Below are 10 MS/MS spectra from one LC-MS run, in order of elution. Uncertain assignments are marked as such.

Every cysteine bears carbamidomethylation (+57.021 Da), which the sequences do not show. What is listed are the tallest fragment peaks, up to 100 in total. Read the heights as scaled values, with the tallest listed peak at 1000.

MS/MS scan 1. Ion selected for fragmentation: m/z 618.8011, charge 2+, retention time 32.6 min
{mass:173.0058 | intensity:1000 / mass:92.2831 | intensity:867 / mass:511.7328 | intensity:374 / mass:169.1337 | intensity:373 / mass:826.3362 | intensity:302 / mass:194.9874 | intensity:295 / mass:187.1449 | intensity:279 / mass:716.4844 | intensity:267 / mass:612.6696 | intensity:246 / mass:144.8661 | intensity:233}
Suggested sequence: LTPVESSSSDSK
Match probability: 60%
Other possibilities: none
Fragment ions:
187.1449: a2
511.7328: y10 2+
826.3362: y8

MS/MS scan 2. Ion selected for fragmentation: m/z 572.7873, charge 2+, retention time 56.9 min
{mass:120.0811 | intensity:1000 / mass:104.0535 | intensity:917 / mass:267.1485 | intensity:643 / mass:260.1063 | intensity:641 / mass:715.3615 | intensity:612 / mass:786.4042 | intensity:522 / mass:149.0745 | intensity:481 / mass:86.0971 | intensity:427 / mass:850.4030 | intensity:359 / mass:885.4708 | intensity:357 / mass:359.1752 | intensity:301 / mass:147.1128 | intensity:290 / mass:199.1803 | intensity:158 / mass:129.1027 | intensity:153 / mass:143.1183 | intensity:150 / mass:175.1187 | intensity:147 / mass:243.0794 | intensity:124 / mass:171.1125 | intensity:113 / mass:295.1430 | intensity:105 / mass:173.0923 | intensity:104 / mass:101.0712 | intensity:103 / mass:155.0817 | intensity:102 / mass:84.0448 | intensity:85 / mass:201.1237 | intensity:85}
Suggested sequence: MQVAPDQEVK
Match probability: 90%
Other possibilities: none
Fragment ions:
84.0448: imm. E-H2O
101.0712: imm. Q
104.0535: imm. M
129.1027: y1-H2O
143.1183: internal VA-CO
147.1128: y1
171.1125: internal VA
243.0794: b2-NH3
260.1063: b2
359.1752: b3
715.3615: y6
786.4042: y7
885.4708: y8

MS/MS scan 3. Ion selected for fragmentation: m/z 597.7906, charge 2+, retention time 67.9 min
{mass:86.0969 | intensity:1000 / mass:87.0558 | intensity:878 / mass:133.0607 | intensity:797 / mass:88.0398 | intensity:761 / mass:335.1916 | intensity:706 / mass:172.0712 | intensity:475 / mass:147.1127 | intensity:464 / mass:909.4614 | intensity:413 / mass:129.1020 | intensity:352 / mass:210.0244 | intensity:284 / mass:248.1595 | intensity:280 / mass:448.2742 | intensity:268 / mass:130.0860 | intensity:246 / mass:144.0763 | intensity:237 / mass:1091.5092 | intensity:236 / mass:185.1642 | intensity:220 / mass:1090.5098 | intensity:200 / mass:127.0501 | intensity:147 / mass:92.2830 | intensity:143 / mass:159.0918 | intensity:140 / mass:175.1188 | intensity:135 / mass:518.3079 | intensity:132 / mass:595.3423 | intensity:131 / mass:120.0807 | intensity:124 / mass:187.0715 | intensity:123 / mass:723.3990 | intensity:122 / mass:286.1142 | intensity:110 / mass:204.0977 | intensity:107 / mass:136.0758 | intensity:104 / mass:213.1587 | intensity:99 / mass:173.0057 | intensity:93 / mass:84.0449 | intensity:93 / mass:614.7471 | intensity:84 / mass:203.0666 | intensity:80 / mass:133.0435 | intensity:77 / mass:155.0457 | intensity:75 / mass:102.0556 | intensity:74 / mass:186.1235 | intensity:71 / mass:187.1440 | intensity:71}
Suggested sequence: NGNGEQFLSTK
Match probability: 99%
Other possibilities: none
Fragment ions:
84.0449: imm. E-H2O
86.0969: imm. L/I
87.0558: a1
102.0556: imm. E
120.0807: imm. F
129.1020: y1-H2O
130.0860: y1-NH3
144.0763: a2
147.1127: y1
155.0457: b2-NH3
172.0712: b2
187.0715: internal GE
248.1595: y2
286.1142: b3
335.1916: y3
448.2742: y4
595.3423: y5
723.3990: y6
909.4614: y8

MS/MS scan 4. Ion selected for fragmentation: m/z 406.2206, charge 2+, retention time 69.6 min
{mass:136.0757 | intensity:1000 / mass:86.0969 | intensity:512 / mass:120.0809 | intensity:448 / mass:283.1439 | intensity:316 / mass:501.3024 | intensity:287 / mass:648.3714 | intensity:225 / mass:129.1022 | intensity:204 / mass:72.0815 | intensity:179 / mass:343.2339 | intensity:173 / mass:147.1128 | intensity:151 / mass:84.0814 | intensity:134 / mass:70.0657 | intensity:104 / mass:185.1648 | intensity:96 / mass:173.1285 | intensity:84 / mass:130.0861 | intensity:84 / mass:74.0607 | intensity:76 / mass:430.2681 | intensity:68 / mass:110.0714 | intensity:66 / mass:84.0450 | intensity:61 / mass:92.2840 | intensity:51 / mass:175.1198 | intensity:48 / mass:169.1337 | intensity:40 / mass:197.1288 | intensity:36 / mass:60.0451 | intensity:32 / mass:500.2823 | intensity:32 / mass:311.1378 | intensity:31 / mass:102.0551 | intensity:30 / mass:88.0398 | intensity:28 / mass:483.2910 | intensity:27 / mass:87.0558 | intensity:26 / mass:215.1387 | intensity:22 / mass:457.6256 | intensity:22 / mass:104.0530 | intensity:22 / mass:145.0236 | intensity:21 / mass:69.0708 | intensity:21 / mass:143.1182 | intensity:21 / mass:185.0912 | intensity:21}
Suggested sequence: YFASPVK
Match probability: 98%
Other possibilities: none
Fragment ions:
60.0451: imm. S
70.0657: imm. P
72.0815: imm. V
84.0814: imm. K-NH3
120.0809: imm. F
129.1022: y1-H2O
130.0861: y1-NH3
136.0757: imm. Y
147.1128: y1
169.1337: internal PV-CO
185.0912: internal SP
197.1288: internal PV
283.1439: a2
311.1378: b2
343.2339: y3
430.2681: y4
483.2910: y5-H2O
501.3024: y5
648.3714: y6

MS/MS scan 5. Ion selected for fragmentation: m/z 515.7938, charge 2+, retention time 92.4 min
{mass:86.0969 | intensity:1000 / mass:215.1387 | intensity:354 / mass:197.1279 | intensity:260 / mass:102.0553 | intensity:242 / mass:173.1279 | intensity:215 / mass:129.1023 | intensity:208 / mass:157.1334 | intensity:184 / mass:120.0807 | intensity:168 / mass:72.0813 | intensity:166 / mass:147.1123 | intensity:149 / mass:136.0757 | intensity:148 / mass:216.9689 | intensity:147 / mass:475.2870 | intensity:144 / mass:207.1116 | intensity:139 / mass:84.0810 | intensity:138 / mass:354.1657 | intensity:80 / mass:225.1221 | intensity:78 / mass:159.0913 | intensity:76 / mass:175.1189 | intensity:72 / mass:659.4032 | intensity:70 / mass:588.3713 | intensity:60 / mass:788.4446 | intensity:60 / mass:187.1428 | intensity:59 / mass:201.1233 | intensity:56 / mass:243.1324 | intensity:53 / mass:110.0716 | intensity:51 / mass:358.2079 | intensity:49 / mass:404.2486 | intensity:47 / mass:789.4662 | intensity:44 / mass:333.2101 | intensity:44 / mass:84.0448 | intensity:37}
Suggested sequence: ELEALAASVK
Match probability: 99%
Other possibilities: none
Fragment ions:
72.0813: imm. V
84.0448: imm. E-H2O
84.0810: imm. K-NH3
86.0969: imm. L/I
102.0553: a1
129.1023: y1-H2O
147.1123: y1
215.1387: a2
225.1221: b2-H2O
243.1324: b2
333.2101: y3
354.1657: b3-H2O
404.2486: y4
475.2870: y5
588.3713: y6
659.4032: y7
788.4446: y8

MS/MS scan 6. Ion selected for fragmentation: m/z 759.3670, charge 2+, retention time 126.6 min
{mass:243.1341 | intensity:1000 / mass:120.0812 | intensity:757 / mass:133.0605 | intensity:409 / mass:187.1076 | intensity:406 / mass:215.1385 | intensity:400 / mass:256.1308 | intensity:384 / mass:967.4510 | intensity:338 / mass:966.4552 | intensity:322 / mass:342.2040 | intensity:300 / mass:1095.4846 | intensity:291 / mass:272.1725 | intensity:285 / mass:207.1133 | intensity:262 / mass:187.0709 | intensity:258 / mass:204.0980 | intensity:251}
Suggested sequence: ELVMDSLVANNQAN
Match probability: 90%
Other possibilities: none
Fragment ions:
133.0605: y1
187.0709: y2-NH3
204.0980: y2
215.1385: a2
243.1341: b2
342.2040: b3

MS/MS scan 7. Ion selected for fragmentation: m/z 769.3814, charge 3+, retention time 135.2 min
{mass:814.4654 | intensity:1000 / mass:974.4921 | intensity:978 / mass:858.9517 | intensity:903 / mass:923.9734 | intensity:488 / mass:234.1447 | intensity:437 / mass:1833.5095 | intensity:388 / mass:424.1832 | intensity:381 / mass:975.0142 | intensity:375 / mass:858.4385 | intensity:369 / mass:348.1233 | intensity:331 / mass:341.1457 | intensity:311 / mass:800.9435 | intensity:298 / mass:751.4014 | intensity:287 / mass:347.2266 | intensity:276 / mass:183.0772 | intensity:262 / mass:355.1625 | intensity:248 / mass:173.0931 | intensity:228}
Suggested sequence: EAGTTMDVCASQLKPAADILSK
Match probability: 90%
Other possibilities: none
Fragment ions:
173.0931: a2
183.0772: b2-H2O
234.1447: y2
341.1457: b4-H2O
347.2266: y3
348.1233: internal TMD
355.1625: internal PAAD
751.4014: y14 2+
800.9435: y15 2+
814.4654: y8
858.4385: y16 2+
923.9734: y17 2+
974.4921: y18 2+

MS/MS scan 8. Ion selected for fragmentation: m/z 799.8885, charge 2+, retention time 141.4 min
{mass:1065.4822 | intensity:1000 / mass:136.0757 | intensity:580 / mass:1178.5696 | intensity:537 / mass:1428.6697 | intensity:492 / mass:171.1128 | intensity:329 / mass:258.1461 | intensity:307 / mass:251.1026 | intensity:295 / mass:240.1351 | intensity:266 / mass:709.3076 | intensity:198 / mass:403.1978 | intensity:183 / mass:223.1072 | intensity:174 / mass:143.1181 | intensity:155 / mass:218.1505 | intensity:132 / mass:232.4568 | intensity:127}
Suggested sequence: VASYIDQLDNFDAK
Match probability: 90%
Other possibilities: none
Fragment ions:
136.0757: imm. Y
143.1181: a2
171.1128: b2
218.1505: y2
223.1072: internal SY-CO
240.1351: b3-H2O
251.1026: internal SY
258.1461: b3
403.1978: b4-H2O
709.3076: y6
1065.4822: y9
1178.5696: y10
1428.6697: y12

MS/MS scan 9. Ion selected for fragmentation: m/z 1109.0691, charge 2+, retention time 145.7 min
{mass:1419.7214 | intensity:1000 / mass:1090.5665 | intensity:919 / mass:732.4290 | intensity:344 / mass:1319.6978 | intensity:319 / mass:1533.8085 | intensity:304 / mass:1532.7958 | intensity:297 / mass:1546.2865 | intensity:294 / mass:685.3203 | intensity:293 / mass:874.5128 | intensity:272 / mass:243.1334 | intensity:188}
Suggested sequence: IEDQAQLTEVTDAAGNVTTLK
Match probability: 90%
Other possibilities: none
Fragment ions:
243.1334: b2
685.3203: b6
732.4290: y7
874.5128: y9
1090.5665: y11
1419.7214: y14
1532.7958: y15
1533.8085: y15 M+1

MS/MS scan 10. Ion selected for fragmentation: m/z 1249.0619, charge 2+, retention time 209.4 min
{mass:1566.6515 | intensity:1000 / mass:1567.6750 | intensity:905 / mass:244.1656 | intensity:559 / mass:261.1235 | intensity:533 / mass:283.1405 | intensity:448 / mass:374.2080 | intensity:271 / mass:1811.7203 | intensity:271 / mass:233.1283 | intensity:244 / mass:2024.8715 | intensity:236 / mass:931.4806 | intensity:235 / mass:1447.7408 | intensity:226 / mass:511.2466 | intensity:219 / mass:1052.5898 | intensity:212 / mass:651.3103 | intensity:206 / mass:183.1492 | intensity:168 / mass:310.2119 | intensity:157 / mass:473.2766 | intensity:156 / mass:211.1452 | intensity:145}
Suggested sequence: YPIVTIEDPFDQDDWDNWTK
Match probability: 60%
Other possibilities: none
Fragment ions:
183.1492: internal PI-CO
211.1452: internal PI
233.1283: a2
261.1235: b2
310.2119: internal PIV
374.2080: b3
473.2766: b4
931.4806: b8
1566.6515: y12
2024.8715: y16

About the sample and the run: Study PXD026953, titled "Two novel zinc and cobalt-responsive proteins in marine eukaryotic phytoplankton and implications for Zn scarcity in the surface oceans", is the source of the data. Sample conditions: organism: Thalassiosira pseudonana; strain: CCMP1335; material: whole cells; treatment: zinc added (no cobalt); time: log phase; medium: EDTA-buffered trace metal seawater medium. Digestion was done with trypsin. Mass spectrometer: Q Exactive.